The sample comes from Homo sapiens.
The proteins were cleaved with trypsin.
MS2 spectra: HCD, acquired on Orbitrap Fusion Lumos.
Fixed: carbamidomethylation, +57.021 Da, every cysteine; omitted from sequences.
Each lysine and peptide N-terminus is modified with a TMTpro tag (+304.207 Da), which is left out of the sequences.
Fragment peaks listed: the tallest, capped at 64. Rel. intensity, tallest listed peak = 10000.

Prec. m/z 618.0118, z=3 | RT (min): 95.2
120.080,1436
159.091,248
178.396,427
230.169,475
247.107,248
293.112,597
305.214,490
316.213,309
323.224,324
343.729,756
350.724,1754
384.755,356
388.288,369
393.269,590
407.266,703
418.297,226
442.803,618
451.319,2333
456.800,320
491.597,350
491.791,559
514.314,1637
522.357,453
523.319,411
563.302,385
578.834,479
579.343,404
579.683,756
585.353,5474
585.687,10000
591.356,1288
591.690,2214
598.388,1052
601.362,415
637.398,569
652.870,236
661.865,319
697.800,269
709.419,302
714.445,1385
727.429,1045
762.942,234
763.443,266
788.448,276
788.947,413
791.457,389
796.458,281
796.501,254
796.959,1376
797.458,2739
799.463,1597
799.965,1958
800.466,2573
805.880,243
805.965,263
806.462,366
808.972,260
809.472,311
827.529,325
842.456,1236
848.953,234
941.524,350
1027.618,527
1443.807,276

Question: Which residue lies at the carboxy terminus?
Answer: K, that is, lysine.

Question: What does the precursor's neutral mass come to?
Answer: Computed: 1851.014 Da. Method: (m/z − 1.00728) × 3.

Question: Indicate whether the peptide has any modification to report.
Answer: Yes; phosphorylation on S4.

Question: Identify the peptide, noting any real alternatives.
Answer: RLGS[+79.9663]LVDEFK, probability 99%

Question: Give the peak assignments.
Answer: 451.319 [y1], 598.388 [y2], 727.429 [y3], 842.456 [y4], 941.524 [y5], 316.213 [b3^2+], 563.302 [b7^2+], 709.419 [y3-H2O], 350.724 [b4-H3PO4^2+], 407.266 [b5-H3PO4^2+], 456.800 [b6-H3PO4^2+], 1027.618 [b7-H3PO4], 514.314 [b7-H3PO4^2+], 578.834 [b8-H3PO4^2+], 585.353 [precursor-H3PO4^3+], 120.080 [imm F], 305.214 [whole tag], 585.687 [precursor-H3PO4^3+ iso1]